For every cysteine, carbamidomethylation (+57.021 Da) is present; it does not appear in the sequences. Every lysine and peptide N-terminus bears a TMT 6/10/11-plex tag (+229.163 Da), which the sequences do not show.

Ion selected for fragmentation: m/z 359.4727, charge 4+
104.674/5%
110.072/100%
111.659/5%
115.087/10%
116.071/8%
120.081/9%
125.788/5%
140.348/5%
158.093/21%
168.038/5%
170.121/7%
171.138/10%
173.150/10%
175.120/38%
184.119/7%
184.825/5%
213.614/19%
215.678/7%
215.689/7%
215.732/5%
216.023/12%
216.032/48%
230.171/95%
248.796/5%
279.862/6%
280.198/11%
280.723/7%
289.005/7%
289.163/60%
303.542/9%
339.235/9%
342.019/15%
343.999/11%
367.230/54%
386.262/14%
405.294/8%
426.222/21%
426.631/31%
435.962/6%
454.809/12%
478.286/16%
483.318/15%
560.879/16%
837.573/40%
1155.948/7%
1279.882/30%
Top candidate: HLKATHGGR, 99%
Mods: only the fixed ones
Elemental formula: C57[13C]8H109N19[15N]2O15
Theoretical neutral mass: 1433.8621 Da
Error: -0.3 ppm
Explained intensity: 59%
Source protein: Adenine phosphoribosyltransferase (APRT, P07741)
Protein's organism: Homo sapiens
Neutral mass: 1433.862 Da
Ion assignments:
ion	m/z
imm. H	110.072
y1-NH3	158.093
y1	175.120
b1^2+	184.119
y4^2+	213.614
whole tag	230.171
b3^3+	279.862
y3	289.163
b4^3+	303.542
a1	339.235
b1	367.230
y4	426.222
b4^2+	454.809
y7^2+	478.286
b3	837.573

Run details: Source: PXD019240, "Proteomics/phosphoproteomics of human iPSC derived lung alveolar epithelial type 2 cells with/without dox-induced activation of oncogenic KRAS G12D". Source organism: Homo sapiens. Sample conditions: strain: iPSC line with NKX2-1 GFP and SFTPC tdTomato reporters; material: iPSC-derived alveolar epithelial type 2 cells; genotype: doxycycline-inducible KRAS G12D in AAVS1; extract: whole proteome; tmt mix: doxycycline vs vehicle. The protease here was trypsin. Instrument | Q Exactive HF-X. Note that fragments of known charge are reported as if singly charged.